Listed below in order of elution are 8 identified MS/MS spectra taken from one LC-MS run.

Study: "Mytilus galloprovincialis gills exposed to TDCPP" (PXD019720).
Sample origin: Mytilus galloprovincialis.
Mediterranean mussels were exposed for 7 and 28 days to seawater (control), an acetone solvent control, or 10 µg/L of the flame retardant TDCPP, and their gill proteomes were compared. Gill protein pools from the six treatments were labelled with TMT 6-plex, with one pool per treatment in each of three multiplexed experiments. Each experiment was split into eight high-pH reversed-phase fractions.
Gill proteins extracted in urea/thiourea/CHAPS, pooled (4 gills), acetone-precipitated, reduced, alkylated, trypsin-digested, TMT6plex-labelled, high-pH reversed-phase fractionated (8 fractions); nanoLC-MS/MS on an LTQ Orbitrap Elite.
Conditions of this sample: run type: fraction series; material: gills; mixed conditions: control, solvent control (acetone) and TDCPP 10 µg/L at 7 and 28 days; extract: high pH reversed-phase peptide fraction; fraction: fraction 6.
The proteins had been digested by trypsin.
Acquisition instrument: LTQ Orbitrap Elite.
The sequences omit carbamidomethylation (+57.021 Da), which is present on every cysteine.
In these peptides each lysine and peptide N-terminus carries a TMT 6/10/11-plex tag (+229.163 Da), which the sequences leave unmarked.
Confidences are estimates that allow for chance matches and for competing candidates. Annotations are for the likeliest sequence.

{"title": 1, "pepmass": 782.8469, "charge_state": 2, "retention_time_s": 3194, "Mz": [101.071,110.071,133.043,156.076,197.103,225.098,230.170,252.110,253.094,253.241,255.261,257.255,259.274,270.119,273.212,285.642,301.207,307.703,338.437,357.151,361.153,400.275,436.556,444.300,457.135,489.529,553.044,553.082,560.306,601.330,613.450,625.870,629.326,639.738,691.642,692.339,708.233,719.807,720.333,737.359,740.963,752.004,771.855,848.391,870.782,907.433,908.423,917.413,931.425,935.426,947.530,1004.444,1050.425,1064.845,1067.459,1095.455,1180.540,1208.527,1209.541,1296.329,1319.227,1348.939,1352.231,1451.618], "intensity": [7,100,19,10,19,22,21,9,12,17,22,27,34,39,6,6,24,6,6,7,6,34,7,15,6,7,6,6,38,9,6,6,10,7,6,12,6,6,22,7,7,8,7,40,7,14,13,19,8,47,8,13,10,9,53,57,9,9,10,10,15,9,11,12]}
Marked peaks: y2+ +HN (270.119), y3+ +S (357.151), b1+ +A (301.207), b2+ +V (400.275), b3+ +C (560.306), b4+ +C (720.333), b5+ +Q (848.391), b6+ +S (935.426), b7+ +C (1095.455), y2-H2O+ (252.110), y2-NH3+ (253.094), b6-H2O+ (917.413), a1+ (273.212), a4+ (692.339), a6+ (907.433), a7+ (1067.459), internal SH-CO (197.103), internal SH (225.098), internal SCL (361.153), imm. Q (101.071), imm. H (110.071), imm. C(cam) (133.043), tag ion (230.170)
ID: AVCCQSCLSHN
Estimated confidence: high, 99%
Elemental formula: C58[13C]4H102N19[15N]O21S3
Explained intensity: 60%
Precursor neutral mass: 1563.679 Da

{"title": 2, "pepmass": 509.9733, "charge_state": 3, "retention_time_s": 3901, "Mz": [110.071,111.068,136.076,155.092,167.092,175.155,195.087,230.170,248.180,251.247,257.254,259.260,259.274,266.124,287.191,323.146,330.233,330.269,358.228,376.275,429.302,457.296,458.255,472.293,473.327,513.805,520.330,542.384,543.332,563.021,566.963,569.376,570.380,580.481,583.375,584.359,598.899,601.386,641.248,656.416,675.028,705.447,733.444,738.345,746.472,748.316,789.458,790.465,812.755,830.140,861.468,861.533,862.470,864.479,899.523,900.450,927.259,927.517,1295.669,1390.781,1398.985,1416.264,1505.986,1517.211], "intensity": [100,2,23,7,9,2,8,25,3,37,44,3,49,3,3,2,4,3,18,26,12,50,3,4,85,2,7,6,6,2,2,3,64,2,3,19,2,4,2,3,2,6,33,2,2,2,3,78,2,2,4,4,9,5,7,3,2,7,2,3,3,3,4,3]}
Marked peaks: y1+ +K (376.275), y2+ +P (473.327), y3+ +Q (601.386), b1+ +G (287.191), b2+ +A (358.228), b3+ +V (457.296), b4+ +L (570.380), b5+ +Y (733.444), b6+ +G (790.465), b7+ +H (927.517), y3-H2O+ (583.375), y3-NH3+ (584.359), a2+ (330.233), a3+ (429.302), a4+ (542.384), a5+ (705.447), a7+ (899.523), internal GH-CO (167.092), internal GH (195.087), internal HQ (266.124), internal GHQ (323.146), imm. H (110.071), imm. Y (136.076), tag ion (230.170)
ID: GAVLYGHQPK
Estimated confidence: high, 99%
Elemental formula: C65[13C]8H116N16[15N]2O17
Explained intensity: 71%
Precursor neutral mass: 1526.898 Da

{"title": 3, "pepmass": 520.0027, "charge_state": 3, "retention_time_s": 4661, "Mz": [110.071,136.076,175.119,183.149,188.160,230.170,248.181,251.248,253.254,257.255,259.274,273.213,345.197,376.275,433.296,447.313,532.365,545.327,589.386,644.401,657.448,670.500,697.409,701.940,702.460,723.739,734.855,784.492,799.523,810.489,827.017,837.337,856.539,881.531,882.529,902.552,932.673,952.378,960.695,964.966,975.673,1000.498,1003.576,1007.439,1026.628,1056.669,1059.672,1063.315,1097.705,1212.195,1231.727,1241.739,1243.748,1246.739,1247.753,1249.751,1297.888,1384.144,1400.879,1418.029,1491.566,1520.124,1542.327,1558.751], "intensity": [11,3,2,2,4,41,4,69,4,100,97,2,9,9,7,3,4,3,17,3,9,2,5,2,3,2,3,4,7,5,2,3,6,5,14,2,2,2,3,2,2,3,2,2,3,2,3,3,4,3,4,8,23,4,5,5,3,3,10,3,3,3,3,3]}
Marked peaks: y1+ +K (376.275), y2+ +G (433.296), y3+ +V (532.365), y4+ +G (589.386), y6+ +PI (799.523), b1+ +D (345.197), b2+ +K (702.460), b6+ (1026.628), tag ion (230.170)
ID: DKGPIGVGK
Estimated confidence: fairly high, 90%
Elemental formula: C62[13C]12H127N14[15N]3O18
Explained intensity: 17%
Precursor neutral mass: 1556.986 Da

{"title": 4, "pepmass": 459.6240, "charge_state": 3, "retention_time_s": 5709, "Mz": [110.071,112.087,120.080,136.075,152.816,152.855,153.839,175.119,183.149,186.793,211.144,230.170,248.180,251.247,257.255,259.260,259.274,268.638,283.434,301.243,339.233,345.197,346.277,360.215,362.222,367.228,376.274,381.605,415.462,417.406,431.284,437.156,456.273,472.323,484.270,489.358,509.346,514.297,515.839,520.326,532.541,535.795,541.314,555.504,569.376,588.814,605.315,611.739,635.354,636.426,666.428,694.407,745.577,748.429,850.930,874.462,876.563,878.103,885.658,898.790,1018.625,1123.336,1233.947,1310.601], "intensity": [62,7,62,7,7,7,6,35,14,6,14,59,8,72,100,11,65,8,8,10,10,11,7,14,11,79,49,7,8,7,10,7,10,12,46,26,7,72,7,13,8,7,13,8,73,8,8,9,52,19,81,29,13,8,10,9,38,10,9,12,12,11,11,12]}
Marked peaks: y1+ +R (175.119), y4+ +LLA (472.323), y5+ +P (569.376), y6+ +P (666.428), y8+ +PL (876.563), b1+ +D (345.197), b7+ (1018.625), b2-NH3+ (484.270), b4-NH3+ (694.407), imm. R-NH3 (112.087), tag ion (230.170)
ID: DRPLPPLLAR
Estimated confidence: high, 99%
Elemental formula: C60[13C]4H110N17[15N]O15
Explained intensity: 28%
Precursor neutral mass: 1375.850 Da

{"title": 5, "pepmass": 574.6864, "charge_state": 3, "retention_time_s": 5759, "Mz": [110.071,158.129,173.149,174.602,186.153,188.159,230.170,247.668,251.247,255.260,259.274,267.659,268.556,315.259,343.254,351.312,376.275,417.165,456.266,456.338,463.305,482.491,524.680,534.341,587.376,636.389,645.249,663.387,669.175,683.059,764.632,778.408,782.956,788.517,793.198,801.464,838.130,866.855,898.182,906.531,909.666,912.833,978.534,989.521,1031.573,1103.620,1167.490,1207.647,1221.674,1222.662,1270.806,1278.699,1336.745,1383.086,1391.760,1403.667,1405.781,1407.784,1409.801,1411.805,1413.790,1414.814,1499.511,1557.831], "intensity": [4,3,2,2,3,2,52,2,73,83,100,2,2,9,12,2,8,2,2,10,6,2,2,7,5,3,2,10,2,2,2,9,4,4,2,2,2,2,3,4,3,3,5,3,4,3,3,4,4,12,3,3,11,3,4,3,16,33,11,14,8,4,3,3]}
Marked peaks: y1+ +K (376.275), y2+ +S (463.305), y3+ +A (534.341), y4+ +E (663.387), y5+ +D (778.408), b1+ +I (343.254), b2+ +L (456.338), b3+ +M (587.376), a1+ (315.259), tag ion (230.170)
ID: ILMKDEASK
Estimated confidence: fairly high, 90%
Elemental formula: C68[13C]12H139N14[15N]3O21S
Explained intensity: 21%
Precursor neutral mass: 1721.037 Da

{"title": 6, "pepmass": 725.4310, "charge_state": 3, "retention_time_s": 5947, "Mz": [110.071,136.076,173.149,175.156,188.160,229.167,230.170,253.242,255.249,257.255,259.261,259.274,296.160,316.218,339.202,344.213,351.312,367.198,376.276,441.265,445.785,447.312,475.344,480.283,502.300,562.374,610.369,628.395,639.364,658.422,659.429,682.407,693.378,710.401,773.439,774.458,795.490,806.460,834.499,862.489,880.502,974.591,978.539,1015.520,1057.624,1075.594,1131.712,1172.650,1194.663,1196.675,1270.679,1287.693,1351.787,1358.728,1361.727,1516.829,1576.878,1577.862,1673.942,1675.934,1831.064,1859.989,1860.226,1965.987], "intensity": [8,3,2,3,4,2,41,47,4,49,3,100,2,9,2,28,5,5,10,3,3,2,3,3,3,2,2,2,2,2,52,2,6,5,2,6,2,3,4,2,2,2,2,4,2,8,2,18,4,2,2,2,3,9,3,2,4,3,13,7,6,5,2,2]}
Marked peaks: y1+ +K (376.276), y2+ +V (475.344), y3+ +S (562.374), y4+ +P (659.429), y5+ +D (774.458), y6+ +K (1131.712), y8+ +GY (1351.787), y13+ (1831.064), b1+ +N (344.213), b2+ +P (441.265), b4+ +PT (639.364), b5+ +A (710.401), b7+ +IG (880.502), b5-NH3+ (693.378), b6-NH3+ (806.460), b7-H2O+ (862.489), a1+ (316.218), a5+ (682.407), internal PPT (296.160), internal PPTA (367.198), internal PPTAI (480.283), imm. Y (136.076), tag ion (230.170)
ID: NPPTAIGYKDPSVK
Estimated confidence: high, 99%
Elemental formula: C91[13C]12H167N20[15N]3O27
Explained intensity: 37%
Precursor neutral mass: 2173.271 Da

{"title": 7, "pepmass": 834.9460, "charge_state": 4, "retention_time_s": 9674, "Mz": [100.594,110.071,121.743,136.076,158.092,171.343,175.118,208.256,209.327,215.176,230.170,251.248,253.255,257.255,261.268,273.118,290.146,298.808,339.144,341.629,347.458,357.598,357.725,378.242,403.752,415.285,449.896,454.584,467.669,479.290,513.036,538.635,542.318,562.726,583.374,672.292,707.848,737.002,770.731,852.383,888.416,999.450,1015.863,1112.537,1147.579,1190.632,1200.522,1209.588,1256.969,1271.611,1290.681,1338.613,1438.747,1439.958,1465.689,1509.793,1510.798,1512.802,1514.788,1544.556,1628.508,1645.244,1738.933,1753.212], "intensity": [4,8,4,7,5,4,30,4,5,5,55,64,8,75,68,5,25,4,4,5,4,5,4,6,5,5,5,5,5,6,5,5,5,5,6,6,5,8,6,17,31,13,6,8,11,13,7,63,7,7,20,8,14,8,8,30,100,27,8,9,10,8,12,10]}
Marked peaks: y1+ +R (175.118), y2+ +D (290.146), y7+ (852.383), y8+ +F (999.450), y9+ +L (1112.537), y10+ +P (1209.588), b5+ (888.416), y1-NH3+ (158.092), y2-NH3+ (273.118), y6-NH3+ (672.292), imm. Y (136.076), tag ion (230.170)
ID: WGNWDGKPLKEEPLFYQGVDDR
Estimated confidence: fairly high, 90%
Elemental formula: C146[13C]12H233N34[15N]3O42
Explained intensity: 28%
Precursor neutral mass: 3335.755 Da

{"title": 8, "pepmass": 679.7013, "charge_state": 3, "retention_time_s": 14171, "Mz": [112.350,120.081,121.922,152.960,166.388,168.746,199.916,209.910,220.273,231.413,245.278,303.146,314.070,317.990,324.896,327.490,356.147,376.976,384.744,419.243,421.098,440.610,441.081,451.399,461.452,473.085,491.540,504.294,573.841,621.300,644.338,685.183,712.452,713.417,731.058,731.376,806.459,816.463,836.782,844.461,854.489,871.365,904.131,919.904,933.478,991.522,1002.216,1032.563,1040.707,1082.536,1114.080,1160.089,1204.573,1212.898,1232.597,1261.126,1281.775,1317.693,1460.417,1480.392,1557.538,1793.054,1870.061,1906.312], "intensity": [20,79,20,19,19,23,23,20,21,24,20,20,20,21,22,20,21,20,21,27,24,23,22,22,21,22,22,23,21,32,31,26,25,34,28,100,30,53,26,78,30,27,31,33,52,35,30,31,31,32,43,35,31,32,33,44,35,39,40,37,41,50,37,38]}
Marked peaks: y3+ +MLR (419.243), y5+ +SD (621.300), y8+ +LQA (933.478), b4+ (644.338), b5+ +S (731.376), b6+ +L (844.461), b7+ +F (991.522), a6+ (816.463), imm. F (120.081)
ID: VDEASLFLLQASDMLR
Estimated confidence: fairly high, 90%
Elemental formula: C87[13C]4H150N21[15N]O28S
Explained intensity: 24%
Precursor neutral mass: 2036.082 Da